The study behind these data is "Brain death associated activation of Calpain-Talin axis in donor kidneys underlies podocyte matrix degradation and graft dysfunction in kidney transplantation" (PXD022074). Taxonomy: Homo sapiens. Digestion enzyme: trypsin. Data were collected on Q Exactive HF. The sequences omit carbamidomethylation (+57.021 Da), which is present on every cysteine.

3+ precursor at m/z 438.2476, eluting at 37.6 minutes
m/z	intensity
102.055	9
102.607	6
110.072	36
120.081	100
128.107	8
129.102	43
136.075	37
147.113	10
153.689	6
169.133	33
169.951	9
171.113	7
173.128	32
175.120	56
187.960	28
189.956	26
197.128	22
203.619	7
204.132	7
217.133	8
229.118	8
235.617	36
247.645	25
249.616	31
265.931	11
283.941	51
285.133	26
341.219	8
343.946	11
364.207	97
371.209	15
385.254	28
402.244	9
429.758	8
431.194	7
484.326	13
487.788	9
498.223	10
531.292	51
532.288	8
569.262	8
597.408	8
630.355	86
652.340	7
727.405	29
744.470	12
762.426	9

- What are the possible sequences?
  RGM[+15.9949]HAFIVPIR 99%

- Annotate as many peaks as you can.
  110.072	Imm-H
120.081	Imm-F
175.120	y(1)+
249.616	b(4)++
285.133	b(5)++
385.254	y(3)+
484.326	y(4)+
498.223	b(4)+
569.262	b(5)+
597.408	y(5)+
744.470	y(6)+

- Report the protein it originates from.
  Peroxisomal acyl-coenzyme A oxidase 2 (ACOX2, Q99424), residues 215 to 225.

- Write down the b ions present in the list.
  b4 and b5.

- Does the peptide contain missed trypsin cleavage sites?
  The number of missed sites is 1: after R1.